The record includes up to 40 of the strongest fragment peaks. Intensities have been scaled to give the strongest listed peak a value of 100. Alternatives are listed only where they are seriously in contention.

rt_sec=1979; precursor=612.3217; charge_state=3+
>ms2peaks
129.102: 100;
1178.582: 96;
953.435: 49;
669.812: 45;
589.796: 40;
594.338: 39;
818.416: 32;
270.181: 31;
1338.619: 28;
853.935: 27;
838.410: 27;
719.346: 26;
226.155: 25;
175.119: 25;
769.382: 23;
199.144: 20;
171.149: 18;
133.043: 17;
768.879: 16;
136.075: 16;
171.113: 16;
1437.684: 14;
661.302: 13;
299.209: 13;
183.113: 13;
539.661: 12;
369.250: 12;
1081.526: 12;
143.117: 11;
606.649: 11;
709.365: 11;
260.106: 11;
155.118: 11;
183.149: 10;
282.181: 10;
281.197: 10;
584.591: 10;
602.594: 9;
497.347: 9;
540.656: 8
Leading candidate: KAVVVC[Carbamidomethyl]PKDEDYKQR, 99%
Mods: carbamidomethylation on C6 | Precursor error: +1.4 ppm | Matched intensity: 83% | Bond coverage: 12 of 14 | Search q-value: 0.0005 | From protein: Heterogeneous nuclear ribonucleoprotein U (HNRNPU, Q00839) | Position in protein: 602-616 | Measured neutral mass: 1833.943 Da | Stretches of unproven order: Y12-Q14
Marked peaks:
133.043 C(cam) immonium
136.075 Y immonium
143.117 internal AV-28
171.113 internal AV
171.149 internal VV-28
175.119 y1
183.113 b2-17
199.144 internal VV
226.155 internal PK
260.106 internal VC[Carbamidomethyl]
270.181 internal AVV
281.197 b3-18
282.181 b3-17
299.209 b3
369.250 internal AVVV
497.347 b5
589.796 y9^2
594.338 y4
606.649 p-17^3
661.302 y10-17^2
669.812 y10^2
709.365 y5
719.346 y11^2
768.879 y12^2
769.382 y12^2 isotope
818.416 y13^2
838.410 y6
853.935 y14^2
953.435 y7
1081.526 y8
1178.582 y9
1338.619 y10
1437.684 y11

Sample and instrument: Organism of origin: Homo sapiens. HA-AKT1 immunoprecipitated from transfected HEK293T cells, SDS-PAGE band excised, trypsin digested; EASY nLC 1200, C18 50 cm column, 180 min gradient; Orbitrap Fusion Lumos DDA with HCD; MaxQuant search. The sample: strain: HEK293T; material: cells; genotype: HA-AKT1 overexpression; time: 48 h post transfection; extract: HA immunoprecipitation, AKT1 gel band. Proteins were digested with trypsin. For these measurements the instrument was Orbitrap Fusion Lumos and fragmentation was done by HCD.